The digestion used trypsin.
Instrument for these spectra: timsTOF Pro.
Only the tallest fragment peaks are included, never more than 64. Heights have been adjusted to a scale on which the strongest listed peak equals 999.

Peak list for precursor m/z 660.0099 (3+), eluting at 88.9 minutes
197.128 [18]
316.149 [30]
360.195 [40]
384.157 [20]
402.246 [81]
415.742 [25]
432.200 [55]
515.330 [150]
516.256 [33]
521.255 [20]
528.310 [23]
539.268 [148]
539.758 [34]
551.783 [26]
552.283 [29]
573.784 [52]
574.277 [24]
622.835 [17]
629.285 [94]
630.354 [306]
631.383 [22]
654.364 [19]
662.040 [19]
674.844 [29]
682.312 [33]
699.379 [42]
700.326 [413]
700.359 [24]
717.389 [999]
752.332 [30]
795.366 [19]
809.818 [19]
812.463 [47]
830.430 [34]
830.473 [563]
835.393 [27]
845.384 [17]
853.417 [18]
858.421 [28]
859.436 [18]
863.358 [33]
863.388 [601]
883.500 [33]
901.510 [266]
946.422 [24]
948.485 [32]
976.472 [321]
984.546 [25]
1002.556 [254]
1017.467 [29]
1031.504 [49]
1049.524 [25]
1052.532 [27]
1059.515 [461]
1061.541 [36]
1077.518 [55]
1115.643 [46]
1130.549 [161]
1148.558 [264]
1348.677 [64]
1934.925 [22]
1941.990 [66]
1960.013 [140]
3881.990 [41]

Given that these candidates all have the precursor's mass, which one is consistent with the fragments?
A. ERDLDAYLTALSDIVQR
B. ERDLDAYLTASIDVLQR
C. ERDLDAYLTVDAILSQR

A
How many b and y ions does each candidate match? 19 for A, 17 for B and 10 for C.

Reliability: almost certain
Ions assigned: 316.149 [LSD internal], 384.157 [b3-NH3], 402.246 [y3], 415.742 [y7 2+], 432.200 [b7 2+], 515.330 [y4], 539.268 [b9 2+], 629.285 [b5], 630.354 [y5], 674.844 [b12 2+], 682.312 [b6-H2O], 699.379 [y6-H2O], 700.326 [b6], 700.359 [y6-NH3], 717.389 [y6], 812.463 [y7-H2O], 830.473 [y7], 835.393 [a7], 845.384 [b7-H2O], 863.388 [b7], 883.500 [y8-H2O], 901.510 [y8], 948.485 [a8], 976.472 [b8], 984.546 [y9-H2O], 1002.556 [y9], 1049.524 [a9], 1059.515 [b9-H2O], 1077.518 [b9], 1115.643 [y10], 1130.549 [b10-H2O], 1148.558 [b10], 1348.677 [b12]